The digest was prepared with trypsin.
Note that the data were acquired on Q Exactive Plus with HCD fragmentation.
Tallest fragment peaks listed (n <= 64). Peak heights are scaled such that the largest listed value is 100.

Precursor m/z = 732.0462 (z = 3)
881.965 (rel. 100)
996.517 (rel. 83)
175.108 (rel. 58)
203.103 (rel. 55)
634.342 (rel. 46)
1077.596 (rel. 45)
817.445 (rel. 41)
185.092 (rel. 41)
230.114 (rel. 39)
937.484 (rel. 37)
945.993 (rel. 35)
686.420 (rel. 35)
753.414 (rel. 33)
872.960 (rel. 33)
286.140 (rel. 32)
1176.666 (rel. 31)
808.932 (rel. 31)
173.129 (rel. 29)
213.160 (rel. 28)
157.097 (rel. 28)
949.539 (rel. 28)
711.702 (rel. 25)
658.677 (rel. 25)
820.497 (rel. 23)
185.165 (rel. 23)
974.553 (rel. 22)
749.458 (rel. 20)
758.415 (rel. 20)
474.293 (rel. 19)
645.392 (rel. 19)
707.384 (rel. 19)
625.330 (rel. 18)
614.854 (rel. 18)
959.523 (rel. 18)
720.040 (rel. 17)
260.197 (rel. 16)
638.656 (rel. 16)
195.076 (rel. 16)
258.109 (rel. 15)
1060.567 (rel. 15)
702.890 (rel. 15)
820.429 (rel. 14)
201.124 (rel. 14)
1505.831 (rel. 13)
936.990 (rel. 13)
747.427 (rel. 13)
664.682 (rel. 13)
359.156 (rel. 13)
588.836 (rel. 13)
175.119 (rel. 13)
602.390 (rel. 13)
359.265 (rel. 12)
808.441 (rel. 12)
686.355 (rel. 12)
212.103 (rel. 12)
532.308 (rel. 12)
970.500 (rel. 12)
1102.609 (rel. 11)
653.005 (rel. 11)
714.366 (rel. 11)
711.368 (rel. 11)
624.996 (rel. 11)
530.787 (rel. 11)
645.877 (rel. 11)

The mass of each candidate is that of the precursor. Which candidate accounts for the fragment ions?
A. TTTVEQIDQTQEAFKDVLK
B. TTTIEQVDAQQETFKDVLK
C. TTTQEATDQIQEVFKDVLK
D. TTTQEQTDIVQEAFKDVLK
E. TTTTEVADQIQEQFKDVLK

D; TTTQEQTDIVQEAFKDVLK. Compare the matched b and y ions: 12 for A, 9 for B, 10 for C, 18 for D and 8 for E.

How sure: 0.99
Annotated peaks: 175.11 is a2+ | 185.09 is b2-H2O+ | 185.17 is int. IV-CO | 203.10 is b2+ | 212.10 is int. TQ-H2O | 213.16 is int. IV | 230.11 is int. TQ | 258.11 is int. QE | 260.20 is y2+ | 286.14 is b3-H2O+ | 359.16 is int. TQE | 359.27 is y3+ | 474.29 is y4+ | 530.79 is y9-NH3++ | 588.84 is y10++ | 602.39 is y5+ | 664.68 is y17+++ | 702.89 is y12++ | 749.46 is y6+ | 753.41 is y13++ | 808.44 is y14-H2O++ | 808.93 is y14-NH3++ | 817.45 is y14++ | 820.50 is y7+ | 872.96 is y15-H2O++ | 881.97 is y15++ | 936.99 is y16-H2O++ | 937.48 is y16-NH3++ | 945.99 is y16++ | 949.54 is y8+ | 996.52 is y17++ | 1060.57 is y9-NH3+ | 1077.60 is y9+ | 1176.67 is y10+ | 1505.83 is y13+